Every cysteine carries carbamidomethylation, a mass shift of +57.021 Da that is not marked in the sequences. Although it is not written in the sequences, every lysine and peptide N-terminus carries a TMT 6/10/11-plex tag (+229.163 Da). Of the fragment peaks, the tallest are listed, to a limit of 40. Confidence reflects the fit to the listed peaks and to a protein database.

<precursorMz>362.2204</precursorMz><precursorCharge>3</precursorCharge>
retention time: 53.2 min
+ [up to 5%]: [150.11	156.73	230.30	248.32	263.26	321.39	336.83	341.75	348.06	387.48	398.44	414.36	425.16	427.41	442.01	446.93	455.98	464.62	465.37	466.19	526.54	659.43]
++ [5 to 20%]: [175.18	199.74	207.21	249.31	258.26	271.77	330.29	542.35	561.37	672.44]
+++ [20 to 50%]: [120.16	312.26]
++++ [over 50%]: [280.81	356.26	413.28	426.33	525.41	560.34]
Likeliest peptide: PVVFTHR (85%); alternatively AIM(ox)VLHR (10%)
The fragments do not clearly separate these candidates.
Theoretical neutral mass: 1083.6392 Da | Precursor error: +0.2 ppm | Observed mass: 1083.639 Da | Residues whose order the peaks leave open: P1-V2
Peak identities for the leading candidate: {"120.16": "imm F", "175.18": "y1", "207.21": "y3^2", "280.81": "y4^2", "312.26": "y2", "330.29": "y5^2", "336.83": "b4^2", "356.26": "prec-H2O^3", "413.28": "y3", "414.36": "y3 iso1", "426.33": "b2", "427.41": "b2 iso1", "455.98": "b6^2", "525.41": "b3", "526.54": "b3 iso1", "542.35": "y4-H2O", "560.34": "y4", "561.37": "y4 iso1", "659.43": "y5", "672.44": "b4"}

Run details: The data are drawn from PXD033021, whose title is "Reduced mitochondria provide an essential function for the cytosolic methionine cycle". Organism: Paratrimastix pyriformis. Conditions of this sample: material: cells; tmt channels: differential centrifugation subcellular fractions (LOPIT). The sample was digested using trypsin. Acquisition details: instrument Orbitrap Fusion, fragmentation CID. The fragment scans are low resolution (about ±0.5 m/z).